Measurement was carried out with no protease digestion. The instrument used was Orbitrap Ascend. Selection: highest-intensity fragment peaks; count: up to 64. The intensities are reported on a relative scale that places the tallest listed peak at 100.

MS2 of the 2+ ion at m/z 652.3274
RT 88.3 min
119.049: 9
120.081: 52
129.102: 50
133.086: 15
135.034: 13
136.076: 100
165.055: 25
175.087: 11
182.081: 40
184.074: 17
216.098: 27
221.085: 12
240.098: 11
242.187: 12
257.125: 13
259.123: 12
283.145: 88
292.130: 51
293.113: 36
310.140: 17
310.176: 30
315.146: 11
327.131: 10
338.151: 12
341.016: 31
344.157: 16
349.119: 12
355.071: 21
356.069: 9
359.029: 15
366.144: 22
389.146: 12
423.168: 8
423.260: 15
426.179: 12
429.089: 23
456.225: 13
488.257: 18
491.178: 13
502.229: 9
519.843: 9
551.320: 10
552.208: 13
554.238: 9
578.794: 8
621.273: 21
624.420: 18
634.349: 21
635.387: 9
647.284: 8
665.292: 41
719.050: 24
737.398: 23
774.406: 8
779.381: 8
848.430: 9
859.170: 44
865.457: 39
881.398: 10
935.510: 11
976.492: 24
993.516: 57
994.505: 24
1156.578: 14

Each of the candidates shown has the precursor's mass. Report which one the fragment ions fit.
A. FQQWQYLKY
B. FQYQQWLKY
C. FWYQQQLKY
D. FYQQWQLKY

D fits best. A count of matched b and y ions gives 6 for A, 8 for B, 7 for C and 10 for D.

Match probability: 0.99
Assignments: {"imm Y": 136.076, "a2": 283.145, "y7": 993.516, "imm F": 120.081, "y1": 182.081, "y6": 865.457, "y2": 310.176, "y7-NH3": 976.492, "y5": 737.398, "y3": 423.260, "y8": 1156.578, "y4": 551.320, "b6": 881.398, "y6-NH3": 848.430, "y8++": 578.794}